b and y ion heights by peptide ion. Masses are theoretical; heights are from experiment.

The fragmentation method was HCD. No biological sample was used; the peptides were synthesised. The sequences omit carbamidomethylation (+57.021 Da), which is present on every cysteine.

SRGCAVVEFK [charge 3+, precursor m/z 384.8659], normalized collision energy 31
147.113 33 y1
244.140 20 b2
261.650 4 y4²⁺
266.618 10 b5²⁺
294.181 59 y2
301.162 4 b3
316.153 1 b6²⁺
365.687 1 b7²⁺
423.224 16 y3
461.193 33 b4
522.292 100 y4
532.230 81 b5
533.279 1 y9²⁺
621.361 19 y5
631.298 25 b6
692.398 2 y6
859.409 1 b8

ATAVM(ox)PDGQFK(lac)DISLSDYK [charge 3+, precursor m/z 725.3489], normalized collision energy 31
147.113 37 y1
173.092 17 b2
244.129 28 b3
310.176 52 y2
343.198 28 b4
425.203 14 y3
490.233 18 b5
512.235 51 y4
587.286 5 b6
617.792 3 b11²⁺
625.319 19 y5
675.306 1 b12²⁺
708.356 21 y11²⁺
712.351 67 y6
825.435 28 y7
842.907 20 y14²⁺
875.422 8 b16²⁺
887.393 27 b9
932.935 3 b17²⁺
940.462 100 y8
1001.477 2 y17²⁺
1034.461 19 b10
1140.578 16 y9
1287.647 3 y10
1587.754 1 y13

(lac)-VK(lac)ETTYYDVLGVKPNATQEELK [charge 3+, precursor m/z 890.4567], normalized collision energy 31
147.113 40 y1
172.097 18 b1
260.197 17 y2
372.213 100 b2
389.239 4 y3
501.255 19 b3
515.264 4 y9²⁺
622.290 4 b9²⁺
646.341 7 y5
703.351 13 b5
713.899 12 y13²⁺
747.388 14 y6
763.433 22 y14²⁺
818.425 6 y7
820.946 2 y15²⁺
869.451 7 b14²⁺
902.478 33 y16²⁺
984.010 11 y17²⁺
1012.515 13 b17²⁺
1029.521 45 y9
1034.533 21 y18²⁺
1085.057 59 y19²⁺
1141.065 28 b19²⁺
1149.579 13 y20²⁺
1157.616 35 y10
1256.684 11 y11
1313.706 38 y12
1426.790 12 y13
1512.747 5 b12
1525.858 1 y14

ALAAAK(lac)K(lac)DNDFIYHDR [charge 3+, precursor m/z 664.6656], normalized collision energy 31
175.119 30 y1
185.128 100 b2
256.166 44 b3
290.146 19 y2
295.638 5 y4²⁺
327.203 12 b4
352.180 2 y5²⁺
425.714 6 y6²⁺
427.205 38 y3
483.227 2 y7²⁺
540.249 2 y8²⁺
590.268 63 y4
597.762 9 y9²⁺
598.356 2 b6
697.820 21 y10²⁺
703.352 17 y5
797.878 23 y11²⁺
798.472 1 b7
833.397 23 y12²⁺
850.421 17 y6
868.916 18 y13²⁺
904.434 18 y14²⁺
913.499 1 b8
960.976 1 y15²⁺
965.448 5 y7
1079.490 17 y8
1142.569 2 b10
1194.517 27 y9
1289.637 1 b11
1394.634 16 y10
1594.750 1 y11

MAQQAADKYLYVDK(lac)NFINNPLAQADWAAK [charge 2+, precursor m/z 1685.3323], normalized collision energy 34
147.113 13 y1
218.150 20 y2
289.187 43 y3
475.266 47 y4
590.293 33 y5
661.330 51 y6
789.389 35 y7
860.426 45 y8
1070.563 100 y10
1184.606 28 y11
1298.649 46 y12
1411.733 15 y13
1558.801 11 y14
1987.987 9 y17

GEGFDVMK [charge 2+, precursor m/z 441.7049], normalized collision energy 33
147.113 44 y1
187.071 56 b2
244.093 7 b3
278.153 74 y2
320.162 3 y5²⁺
377.222 30 y3
492.249 37 y4
639.317 11 y5
696.339 100 y6

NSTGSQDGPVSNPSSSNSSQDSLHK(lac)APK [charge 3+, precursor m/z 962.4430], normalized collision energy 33
147.113 33 y1
202.082 36 b2
244.166 62 y2
315.203 23 y3
515.319 25 y4
652.378 23 y5
852.494 26 y7
871.421 100 y16²⁺
967.521 21 y8
1070.019 34 y20²⁺
1182.611 27 y10
1269.643 26 y11
1644.782 26 y15
1741.835 27 y16